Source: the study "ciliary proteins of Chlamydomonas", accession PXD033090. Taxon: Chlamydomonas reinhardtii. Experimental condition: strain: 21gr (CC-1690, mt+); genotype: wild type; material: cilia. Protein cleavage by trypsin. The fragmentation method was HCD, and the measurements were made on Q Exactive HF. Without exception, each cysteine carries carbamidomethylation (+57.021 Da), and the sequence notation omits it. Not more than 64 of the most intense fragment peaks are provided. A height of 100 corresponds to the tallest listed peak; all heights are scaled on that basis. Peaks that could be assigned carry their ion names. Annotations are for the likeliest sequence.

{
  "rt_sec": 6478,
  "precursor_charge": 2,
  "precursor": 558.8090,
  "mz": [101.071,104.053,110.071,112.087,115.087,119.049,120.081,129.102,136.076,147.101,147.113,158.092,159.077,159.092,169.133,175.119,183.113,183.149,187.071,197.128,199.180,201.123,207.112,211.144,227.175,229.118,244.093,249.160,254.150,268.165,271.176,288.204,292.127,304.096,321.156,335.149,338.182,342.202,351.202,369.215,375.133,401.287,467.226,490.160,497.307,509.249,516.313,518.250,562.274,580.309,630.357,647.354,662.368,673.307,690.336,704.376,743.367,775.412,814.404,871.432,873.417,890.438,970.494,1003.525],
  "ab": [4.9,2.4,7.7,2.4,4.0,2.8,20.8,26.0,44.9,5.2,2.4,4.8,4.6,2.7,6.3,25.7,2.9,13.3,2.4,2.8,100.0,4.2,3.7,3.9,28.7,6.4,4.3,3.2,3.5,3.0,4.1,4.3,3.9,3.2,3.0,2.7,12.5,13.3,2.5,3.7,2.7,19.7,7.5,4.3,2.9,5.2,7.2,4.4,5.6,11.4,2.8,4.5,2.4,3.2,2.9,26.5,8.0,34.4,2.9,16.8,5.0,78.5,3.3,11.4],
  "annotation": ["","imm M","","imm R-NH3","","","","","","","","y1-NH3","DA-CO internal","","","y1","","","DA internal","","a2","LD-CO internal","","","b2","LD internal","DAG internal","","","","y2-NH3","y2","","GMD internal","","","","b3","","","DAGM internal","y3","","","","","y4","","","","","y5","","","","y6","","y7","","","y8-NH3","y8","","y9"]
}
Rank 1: LLDAGMDIIR (0.99)
Formula: C48H85N13O15S; Monoisotopic mass: 1115.6009 Da; Bond coverage: 9 of 9; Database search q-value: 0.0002; Protein match: Pyruvate kinase (CHLRE_05g234700v5, A0A2K3DST4); Protein positions: 739-748; Measured neutral mass: 1115.603 Da
Probable second peptide in the scan: LKPIGTPVGAYLEYR [z=3] - y2 338.182, y3 467.226, y4 580.309, y5 743.367, y6 814.404, y7 871.432, y8 970.494